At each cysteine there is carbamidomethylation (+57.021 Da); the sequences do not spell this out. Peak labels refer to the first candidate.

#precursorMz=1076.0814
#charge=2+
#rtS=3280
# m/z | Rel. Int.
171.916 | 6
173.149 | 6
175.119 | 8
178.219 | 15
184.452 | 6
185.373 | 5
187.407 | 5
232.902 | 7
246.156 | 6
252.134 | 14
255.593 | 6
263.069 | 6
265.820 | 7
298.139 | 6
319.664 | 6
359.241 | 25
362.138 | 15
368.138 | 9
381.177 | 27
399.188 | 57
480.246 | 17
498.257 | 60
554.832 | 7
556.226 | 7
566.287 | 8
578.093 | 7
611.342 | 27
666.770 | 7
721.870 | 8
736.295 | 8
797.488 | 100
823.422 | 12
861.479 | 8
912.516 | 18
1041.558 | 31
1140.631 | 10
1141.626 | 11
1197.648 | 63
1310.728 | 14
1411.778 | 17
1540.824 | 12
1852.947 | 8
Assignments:
y1 +R	175.119
y2 +A	246.156
y3 +I	359.241
y7	797.488
y8 +D	912.516
y9 +E	1041.558
y10 +V	1140.631
y11 +G	1197.648
y12 +L	1310.728
y13 +T	1411.778
y14 +E	1540.824
b4	399.188
b5 +V	498.257
b6 +L	611.342
b3-H2O	252.134
b4-H2O	381.177
b5-H2O	480.246
b8-H2O	823.422
y10 M+1	1141.626
Suggested sequence: [Delta:H(2)C(2)]-AATEVLETLGVEDPILDIAR
Est. probability: 85%
Next best: none
Calculated monoisotopic mass: 2150.1471 Da
Precursor error: +0.5 ppm
Intensity explained: 76%
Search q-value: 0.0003
From protein: Citrate synthase (Fjoh_0367, A5FN11)
Residues: 322-341
Species: Flavobacterium johnsoniae
Measured neutral mass: 2150.148 Da

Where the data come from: Sample organism: Flavobacterium johnsoniae UW101. The sample: strain: UW101; extract: SDS-PAGE gel bands, trypsin digest. Enzyme: trypsin. Instrument of acquisition: Orbitrap Fusion Lumos.